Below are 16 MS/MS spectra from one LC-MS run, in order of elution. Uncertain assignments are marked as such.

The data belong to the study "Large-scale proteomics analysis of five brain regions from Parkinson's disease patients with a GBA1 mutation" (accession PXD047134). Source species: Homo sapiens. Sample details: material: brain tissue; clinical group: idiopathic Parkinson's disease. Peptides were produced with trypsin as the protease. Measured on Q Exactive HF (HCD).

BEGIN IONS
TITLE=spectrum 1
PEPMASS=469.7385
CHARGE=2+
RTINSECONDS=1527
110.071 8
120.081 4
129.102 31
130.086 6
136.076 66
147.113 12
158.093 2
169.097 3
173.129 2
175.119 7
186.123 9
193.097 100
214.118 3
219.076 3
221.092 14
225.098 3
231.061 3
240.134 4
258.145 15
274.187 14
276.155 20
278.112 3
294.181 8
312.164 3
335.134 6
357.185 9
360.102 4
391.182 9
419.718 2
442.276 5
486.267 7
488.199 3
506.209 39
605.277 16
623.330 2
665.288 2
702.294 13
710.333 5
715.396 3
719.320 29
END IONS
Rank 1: LSDHPDVR
Probability: 90%
Could also be: none
Modified residues: none | Molecular formula: C39H63N13O14 | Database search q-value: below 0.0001 | Protein match: Cytosolic 10-formyltetrahydrofolate dehydrogenase (ALDH1L1, O75891) | Position in protein: 637-644
Fragment matches:
274.19	y2
110.07	Imm-H
175.12	y1
486.27	y4
312.16	y5(2+)
158.09	y1-NH3
623.33	y5
665.29	b6
173.13	a2

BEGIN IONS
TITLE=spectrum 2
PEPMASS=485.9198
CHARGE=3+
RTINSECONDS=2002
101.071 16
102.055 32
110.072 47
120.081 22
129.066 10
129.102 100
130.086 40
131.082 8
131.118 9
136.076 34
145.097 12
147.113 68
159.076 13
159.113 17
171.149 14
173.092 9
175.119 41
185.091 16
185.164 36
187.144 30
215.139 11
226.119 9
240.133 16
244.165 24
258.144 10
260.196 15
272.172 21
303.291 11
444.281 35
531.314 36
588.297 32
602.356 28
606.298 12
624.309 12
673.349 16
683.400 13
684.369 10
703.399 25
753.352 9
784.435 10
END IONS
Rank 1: LQHGSTETASPSIK
Probability: 99%
Could also be: none
Modified residues: none | Molecular formula: C61H102N18O23 | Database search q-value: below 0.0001 | Protein match: Neuron navigator 1 (NAV1, Q8NEY1) | Position in protein: 1256-1269
Fragment matches:
129.10	y1-H2O
147.11	y1
110.07	Imm-H
130.09	y1-NH3
531.31	y5
444.28	y4
102.06	Imm-E
602.36	y6
703.40	y7
101.07	Imm-Q
260.20	y2
624.31	b6
606.30	b6-H2O
753.35	b7

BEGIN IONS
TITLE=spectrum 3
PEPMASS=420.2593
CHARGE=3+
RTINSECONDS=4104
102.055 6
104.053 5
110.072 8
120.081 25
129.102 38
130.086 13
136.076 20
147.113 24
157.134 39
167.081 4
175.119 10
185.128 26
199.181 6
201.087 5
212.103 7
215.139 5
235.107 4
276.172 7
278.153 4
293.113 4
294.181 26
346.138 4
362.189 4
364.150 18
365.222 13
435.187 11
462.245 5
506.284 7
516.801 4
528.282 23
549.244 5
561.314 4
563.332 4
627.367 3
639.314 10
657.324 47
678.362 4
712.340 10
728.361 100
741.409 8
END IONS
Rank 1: LLELGVKPHPR
Probability: 65%
Could also be: none
Fragment matches:
175.12	y1
110.07	Imm-H
506.28	y4
102.06	Imm-E
199.18	a2
516.80	y9(2+)

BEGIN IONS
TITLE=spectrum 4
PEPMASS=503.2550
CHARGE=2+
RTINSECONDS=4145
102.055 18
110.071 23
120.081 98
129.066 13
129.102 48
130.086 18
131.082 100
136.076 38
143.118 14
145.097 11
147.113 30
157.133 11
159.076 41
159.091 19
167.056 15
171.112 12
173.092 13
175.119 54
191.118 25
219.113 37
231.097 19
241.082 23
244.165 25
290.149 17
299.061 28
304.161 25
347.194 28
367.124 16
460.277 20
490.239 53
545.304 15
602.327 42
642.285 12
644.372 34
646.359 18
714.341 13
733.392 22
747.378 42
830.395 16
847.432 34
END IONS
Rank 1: SANSWLAEK
Probability: 99%
Could also be: none
Modified residues: none | Molecular formula: C44H68N12O15 | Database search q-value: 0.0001 | Protein match: Uncharacterized protein KIAA0513 (KIAA0513, O60268) | Position in protein: 215-223
Fragment matches:
131.08	a2
129.10	y1-H2O
159.08	b2
847.43	y7
147.11	y1
347.19	y3
733.39	y6
460.28	y4
159.09	Imm-W
102.06	Imm-E
130.09	y1-NH3
646.36	y5
830.40	y7-NH3
642.29	b6-NH3

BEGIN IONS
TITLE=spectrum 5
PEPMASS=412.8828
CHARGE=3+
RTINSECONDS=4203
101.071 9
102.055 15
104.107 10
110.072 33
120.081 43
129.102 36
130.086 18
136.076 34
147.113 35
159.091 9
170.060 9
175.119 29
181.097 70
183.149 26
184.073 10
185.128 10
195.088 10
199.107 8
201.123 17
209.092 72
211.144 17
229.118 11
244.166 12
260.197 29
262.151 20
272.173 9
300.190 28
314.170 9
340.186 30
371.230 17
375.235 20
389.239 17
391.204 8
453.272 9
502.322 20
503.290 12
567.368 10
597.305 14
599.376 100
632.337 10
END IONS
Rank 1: DPGHVVEQLSR
Probability: 90%
Could also be: none
Modified residues: none | Molecular formula: C52H85N17O18 | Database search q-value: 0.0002 | Protein match: Neuronal pentraxin-2 (NPTX2, P47972) | Position in protein: 119-129
Fragment matches:
110.07	Imm-H
175.12	y1
262.15	y2
375.24	y3
102.06	Imm-E
503.29	y4
632.34	y5
101.07	Imm-Q

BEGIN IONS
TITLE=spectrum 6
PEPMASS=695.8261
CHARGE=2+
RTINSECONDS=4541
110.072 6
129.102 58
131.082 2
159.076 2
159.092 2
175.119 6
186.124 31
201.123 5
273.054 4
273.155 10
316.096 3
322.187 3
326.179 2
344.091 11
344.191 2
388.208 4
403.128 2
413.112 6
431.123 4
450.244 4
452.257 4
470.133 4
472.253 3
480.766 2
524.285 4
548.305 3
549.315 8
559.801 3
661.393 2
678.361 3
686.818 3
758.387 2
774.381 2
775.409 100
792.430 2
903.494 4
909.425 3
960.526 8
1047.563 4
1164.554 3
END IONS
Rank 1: SAWHTMMVSQGR
Probability: 50%
Could also be: none
Fragment matches:
110.07	Imm-H
175.12	y1
686.82	precursor-H2O(2+)
909.43	y8
131.08	a2
159.09	Imm-W
159.08	b2

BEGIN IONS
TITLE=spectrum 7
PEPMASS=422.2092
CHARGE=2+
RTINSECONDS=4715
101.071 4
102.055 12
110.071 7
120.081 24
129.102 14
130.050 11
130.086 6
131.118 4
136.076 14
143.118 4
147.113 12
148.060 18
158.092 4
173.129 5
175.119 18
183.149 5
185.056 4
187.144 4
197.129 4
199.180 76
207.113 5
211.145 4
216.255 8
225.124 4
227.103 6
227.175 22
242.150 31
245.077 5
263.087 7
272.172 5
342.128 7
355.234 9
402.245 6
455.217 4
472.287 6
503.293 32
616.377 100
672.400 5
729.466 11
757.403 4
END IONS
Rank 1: IQLPEDE
Probability: 98%
Could also be: none
Modified residues: none | Molecular formula: C36H58N8O15 | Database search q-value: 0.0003 | Protein match: NADH dehydrogenase [ubiquinone] 1 beta subcomplex subunit 11, mitochondrial (NDUFB11, Q9NX14) | Position in protein: 147-153
Fragment matches:
242.15	b2
148.06	y1
102.06	Imm-E
130.05	y1-H2O
355.23	b3
263.09	y2
245.08	y2-H2O
225.12	b2-NH3
101.07	Imm-Q

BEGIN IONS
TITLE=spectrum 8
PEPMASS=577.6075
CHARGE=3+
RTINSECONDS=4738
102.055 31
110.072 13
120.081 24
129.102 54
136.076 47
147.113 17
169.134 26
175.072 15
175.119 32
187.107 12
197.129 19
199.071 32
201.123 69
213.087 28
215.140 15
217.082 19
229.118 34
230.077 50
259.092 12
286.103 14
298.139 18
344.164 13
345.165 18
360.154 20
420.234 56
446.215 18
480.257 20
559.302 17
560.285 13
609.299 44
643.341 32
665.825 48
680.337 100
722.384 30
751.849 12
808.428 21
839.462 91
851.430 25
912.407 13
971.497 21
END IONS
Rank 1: VEGDPDFYKPGTSYR
Probability: 90%
Could also be: none
Modified residues: none | Molecular formula: C78H111N19O26 | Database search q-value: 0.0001 | Protein match: Spondin-1 (SPON1, Q9HCB6) | Position in protein: 65-79
Fragment matches:
680.34	y6
201.12	a2
665.83	y11(2+)
136.08	Imm-Y
229.12	b2
175.12	y1
102.06	Imm-E
120.08	Imm-F
808.43	y7
971.50	y8
360.15	internal PDF
751.85	y13(2+)
Likely also present: SSEEIESAFR (2+, m/z 577.77): b2 175.07, y4 480.26, y5 609.30, y6 722.38, y7 851.43

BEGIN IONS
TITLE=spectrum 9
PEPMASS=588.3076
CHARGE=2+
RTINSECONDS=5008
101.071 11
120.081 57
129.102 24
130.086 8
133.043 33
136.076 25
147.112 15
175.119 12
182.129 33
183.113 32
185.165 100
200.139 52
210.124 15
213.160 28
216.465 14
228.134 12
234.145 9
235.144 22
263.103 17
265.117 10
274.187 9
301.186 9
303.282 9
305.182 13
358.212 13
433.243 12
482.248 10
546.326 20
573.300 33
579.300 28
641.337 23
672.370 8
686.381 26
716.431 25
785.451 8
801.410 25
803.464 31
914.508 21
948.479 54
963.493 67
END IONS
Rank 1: QVFDLSQGGPK
Probability: 99%
Could also be: none
Modified residues: none | Molecular formula: C52H82N14O17 | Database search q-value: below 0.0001 | Protein match: Diacylglycerol kinase zeta (DGKZ, Q13574) | Position in protein: 324-334
Fragment matches:
120.08	Imm-F
948.48	y9
200.14	a2
573.30	y6
579.30	precursor-H2O(2+)
686.38	y7
801.41	y8
129.10	y1-H2O
210.12	b2-H2O
147.11	y1
358.21	y4
228.13	b2
101.07	a1
301.19	y3
130.09	y1-NH3
Likely also present: LVC[Carbamidomethyl]SGLLQASK (2+, m/z 588.33): b2 213.16, y2 234.15, y3 305.18, y4 433.24, y5 546.33, y7 716.43, y8 803.46, y9 963.49

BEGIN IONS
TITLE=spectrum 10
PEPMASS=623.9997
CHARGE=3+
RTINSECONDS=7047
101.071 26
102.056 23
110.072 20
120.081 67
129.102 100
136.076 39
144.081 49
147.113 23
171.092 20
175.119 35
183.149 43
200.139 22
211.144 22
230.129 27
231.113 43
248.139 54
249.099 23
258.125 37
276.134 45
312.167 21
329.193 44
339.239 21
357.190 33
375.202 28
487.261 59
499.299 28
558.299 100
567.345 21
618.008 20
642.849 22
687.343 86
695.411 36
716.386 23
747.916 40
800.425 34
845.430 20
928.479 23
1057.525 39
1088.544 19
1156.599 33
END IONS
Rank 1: QVIVENVGSVEGLAYHR
Probability: 90%
Could also be: none
Modified residues: none | Molecular formula: C82H132N24O26 | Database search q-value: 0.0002 | Protein match: Low-density lipoprotein receptor-related protein 1B (LRP1B, Q9NZR2) | Position in protein: 2262-2278
Fragment matches:
136.08	Imm-Y
175.12	y1
101.07	a1
102.06	Imm-E
716.39	y6
200.14	a2
845.43	y7
110.07	Imm-H
1088.54	y10
Likely also present: QFVPIKVEQIEAGTPGR (3+, m/z 623.68): b2 276.13, y3 329.19, b3 375.20, y5 487.26, y6 558.30, y7 687.34, y8 800.43, y9 928.48, y10 1057.53, y11 1156.60

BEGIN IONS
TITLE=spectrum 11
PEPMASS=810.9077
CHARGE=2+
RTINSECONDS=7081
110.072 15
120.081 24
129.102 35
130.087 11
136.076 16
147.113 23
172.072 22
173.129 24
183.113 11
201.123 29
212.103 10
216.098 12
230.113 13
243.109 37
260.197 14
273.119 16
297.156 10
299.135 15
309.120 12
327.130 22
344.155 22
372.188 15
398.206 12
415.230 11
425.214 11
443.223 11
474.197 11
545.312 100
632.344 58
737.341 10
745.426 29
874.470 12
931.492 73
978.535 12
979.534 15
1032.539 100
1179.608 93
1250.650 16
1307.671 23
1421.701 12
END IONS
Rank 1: KIYANFFPYGDASK
Probability: 60%
Could also be: none
Fragment matches:
129.10	y1-H2O
120.08	Imm-F
147.11	y1
136.08	Imm-Y
130.09	y1-NH3
737.34	y7

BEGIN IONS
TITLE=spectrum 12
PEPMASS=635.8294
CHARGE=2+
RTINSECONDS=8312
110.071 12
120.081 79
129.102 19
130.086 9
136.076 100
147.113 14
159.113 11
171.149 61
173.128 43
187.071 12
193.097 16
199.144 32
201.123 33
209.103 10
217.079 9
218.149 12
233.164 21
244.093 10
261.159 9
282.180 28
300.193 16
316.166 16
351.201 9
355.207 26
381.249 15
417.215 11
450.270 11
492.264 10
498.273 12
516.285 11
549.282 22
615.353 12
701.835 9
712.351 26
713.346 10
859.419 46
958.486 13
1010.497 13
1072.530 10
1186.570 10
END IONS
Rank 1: LFTNDC[Carbamidomethyl]IFLK
Probability: 60%
Could also be: none
Fragment matches:
120.08	Imm-F
233.16	a2
129.10	y1-H2O
147.11	y1
1010.50	y8
261.16	b2
130.09	y1-NH3
Likely also present: VVTVFSVADGYSENNVFYGHHAK (4+, m/z 635.81): b2 199.14, y2 218.15, b3 300.19, y3 355.21, y4 492.26, y6 712.35, y7 859.42, y8 958.49, y9 1072.53, y10 1186.57

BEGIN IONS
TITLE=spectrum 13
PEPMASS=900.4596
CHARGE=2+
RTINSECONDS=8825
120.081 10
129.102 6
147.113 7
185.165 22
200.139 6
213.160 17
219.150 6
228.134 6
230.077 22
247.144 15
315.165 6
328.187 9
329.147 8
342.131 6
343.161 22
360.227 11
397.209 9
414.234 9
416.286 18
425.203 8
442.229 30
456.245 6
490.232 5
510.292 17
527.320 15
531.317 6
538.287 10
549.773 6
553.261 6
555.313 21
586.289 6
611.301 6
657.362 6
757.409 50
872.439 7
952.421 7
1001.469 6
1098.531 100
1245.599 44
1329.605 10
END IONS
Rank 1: LVDNIFPEDPEDGLVK
Probability: 99%
Could also be: none
Modified residues: none | Molecular formula: C81H126N18O28 | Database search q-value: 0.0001 | Protein match: Protein EFR3 homolog B (EFR3B, Q9Y2G0) | Position in protein: 18-33
Fragment matches:
1098.53	y10
757.41	y7
1245.60	y11
442.23	b4
343.16	internal DNI
230.08	internal DN
185.17	a2
555.31	b5
416.29	y4
213.16	b2
527.32	a5
120.08	Imm-F
538.29	b5-NH3
414.23	a4
328.19	b3
425.20	b4-NH3
329.15	internal VDN
147.11	y1
872.44	y8
611.30	internal PEDGLV
531.32	y5
129.10	y1-H2O
549.77	y10(2+)
228.13	internal NI
200.14	internal NI-CO
342.13	internal PED
490.23	internal DNIF

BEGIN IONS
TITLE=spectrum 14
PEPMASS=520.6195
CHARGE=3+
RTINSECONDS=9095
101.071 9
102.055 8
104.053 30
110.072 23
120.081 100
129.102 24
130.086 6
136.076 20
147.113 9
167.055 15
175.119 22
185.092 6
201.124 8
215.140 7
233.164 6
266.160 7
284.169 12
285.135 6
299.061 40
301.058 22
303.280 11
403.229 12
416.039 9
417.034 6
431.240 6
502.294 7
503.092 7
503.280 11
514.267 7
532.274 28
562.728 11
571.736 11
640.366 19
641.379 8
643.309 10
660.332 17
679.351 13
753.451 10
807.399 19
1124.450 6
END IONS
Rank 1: DLKPSVLFQELDR
Probability: 99%
Could also be: none
Modified residues: none | Molecular formula: C70H114N18O22 | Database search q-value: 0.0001 | Protein match: Ubiquitin-protein ligase E3B (UBE3B, Q7Z3V4) | Position in protein: 620-632
Fragment matches:
120.08	Imm-F
532.27	y4
175.12	y1
640.37	b6
807.40	y6
660.33	y5
403.23	y3
643.31	y5-NH3
753.45	b7
101.07	Imm-Q
102.06	Imm-E
201.12	a2
514.27	y4-H2O
185.09	internal PS

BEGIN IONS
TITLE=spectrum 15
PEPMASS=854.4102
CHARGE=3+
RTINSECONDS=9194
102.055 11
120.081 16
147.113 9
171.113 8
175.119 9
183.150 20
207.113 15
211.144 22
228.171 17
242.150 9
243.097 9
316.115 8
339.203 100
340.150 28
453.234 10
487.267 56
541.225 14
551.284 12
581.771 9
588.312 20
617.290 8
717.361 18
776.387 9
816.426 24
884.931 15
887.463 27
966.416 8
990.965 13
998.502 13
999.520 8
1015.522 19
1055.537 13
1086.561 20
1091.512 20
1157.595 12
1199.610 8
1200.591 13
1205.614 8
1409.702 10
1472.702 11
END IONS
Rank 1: [Acetyl]-AEPLQPDPGAAEDAAAQAVETPGWK
Probability: 99%
Could also be: none
Modified residues: acetylation on the N-terminus | Molecular formula: C112H169N29O40 | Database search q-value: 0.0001 | Protein match: Heme-binding protein 2 (HEBP2, Q9Y5Z4) | Position in protein: 2-26
Fragment matches:
339.20	internal PLQ
487.27	y4
340.15	b3
887.46	y8
816.43	y7
211.14	internal PL
183.15	internal PL-CO
588.31	y5
1086.56	y10
1015.52	y9
717.36	y6
884.93	y18(2+)
541.23	internal PGAAED
998.50	y9-NH3
990.97	y20(2+)
1157.60	y11
551.28	internal PLQPD
102.06	Imm-E
1472.70	y14
453.23	b4
243.10	b2
242.15	internal LQ
147.11	y1
171.11	internal AV
316.12	internal AED

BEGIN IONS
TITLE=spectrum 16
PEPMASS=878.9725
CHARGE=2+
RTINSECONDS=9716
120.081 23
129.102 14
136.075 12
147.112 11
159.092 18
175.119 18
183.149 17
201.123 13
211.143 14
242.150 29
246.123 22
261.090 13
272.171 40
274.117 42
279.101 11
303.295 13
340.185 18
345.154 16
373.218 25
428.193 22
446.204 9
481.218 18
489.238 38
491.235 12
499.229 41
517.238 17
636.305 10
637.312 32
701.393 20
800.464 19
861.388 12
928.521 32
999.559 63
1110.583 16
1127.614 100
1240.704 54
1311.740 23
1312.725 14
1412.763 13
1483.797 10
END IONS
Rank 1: SWATAIQAQVNTLTPR
Probability: 99%
Could also be: none
Modified residues: none | Molecular formula: C77H125N23O24 | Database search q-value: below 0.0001 | Protein match: Alpha-1-syntrophin (SNTA1, Q13424) | Position in protein: 259-274
Fragment matches:
1127.61	y10
999.56	y9
1240.70	y11
274.12	b2
499.23	b5-H2O
272.17	y2
928.52	y8
242.15	internal IQ
373.22	y3
1311.74	y12
246.12	a2
428.19	b4-H2O
701.39	y6
800.46	y7
175.12	y1
159.09	Imm-W
517.24	b5
1110.58	y10-NH3
345.15	b3
1412.76	y13
1483.80	y14
446.20	b4